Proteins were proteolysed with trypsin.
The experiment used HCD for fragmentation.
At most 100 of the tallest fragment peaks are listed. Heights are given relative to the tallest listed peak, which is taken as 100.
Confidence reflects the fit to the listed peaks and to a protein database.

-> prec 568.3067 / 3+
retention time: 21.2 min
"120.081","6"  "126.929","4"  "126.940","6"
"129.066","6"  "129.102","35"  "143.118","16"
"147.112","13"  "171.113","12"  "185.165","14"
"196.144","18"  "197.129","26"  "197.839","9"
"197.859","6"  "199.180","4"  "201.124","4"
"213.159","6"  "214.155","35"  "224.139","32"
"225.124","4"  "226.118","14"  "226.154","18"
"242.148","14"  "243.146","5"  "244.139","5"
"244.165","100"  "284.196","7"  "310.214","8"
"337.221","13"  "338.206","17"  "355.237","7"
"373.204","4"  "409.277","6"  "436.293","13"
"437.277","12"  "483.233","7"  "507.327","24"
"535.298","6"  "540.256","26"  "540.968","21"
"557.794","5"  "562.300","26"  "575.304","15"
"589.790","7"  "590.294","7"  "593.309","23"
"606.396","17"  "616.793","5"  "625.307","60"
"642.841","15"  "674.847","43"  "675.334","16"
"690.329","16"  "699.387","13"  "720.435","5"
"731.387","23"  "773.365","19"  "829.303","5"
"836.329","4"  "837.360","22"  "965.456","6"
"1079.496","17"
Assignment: QLIVAVNKM(+15.99)DTTEPK (prob. 99%)
Mods: oxidation on M9; Molecular formula: C73H127N19O25S; Calculated monoisotopic mass: 1701.8971 Da; Precursor error: +0.7 ppm; Bond coverage: 12 of 14; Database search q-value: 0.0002; Precursor neutral mass: 1701.898 Da; Residues whose order the peaks leave open: Q1-L2
Marked peaks:
m/z 129.102: y1-H2O
m/z 143.118: internal VA-CO
m/z 147.112: y1
m/z 171.113: internal VA
m/z 185.165: internal IV-CO
m/z 213.159: internal IV
m/z 214.155: a2
m/z 224.139: b2-H2O
m/z 225.124: b2-NH3
m/z 226.154: y2-H2O
m/z 242.148: b2
m/z 243.146: internal NK
m/z 244.165: y2
m/z 284.196: internal IVA
m/z 337.221: b3-H2O
m/z 338.206: b3-NH3
m/z 355.237: b3
m/z 373.204: y3
m/z 436.293: b4-H2O
m/z 437.277: b4-NH3
m/z 483.233: y8++
m/z 507.327: b5-H2O
m/z 540.256: y9++
m/z 562.300: parent-H2O+++
m/z 575.304: y5
m/z 589.790: y10++
m/z 590.294: y10++ isotope
m/z 593.309: y11-CH4SO++
m/z 606.396: b6-H2O
m/z 616.793: y11-NH3++
m/z 625.307: y11++
m/z 642.841: y12-CH4SO++
m/z 674.847: y12++
m/z 690.329: y6
m/z 699.387: y13-CH4SO++
m/z 720.435: b7-H2O
m/z 731.387: y13++
m/z 773.365: y7-CH4SO
m/z 837.360: y7
m/z 965.456: y8
m/z 1079.496: y9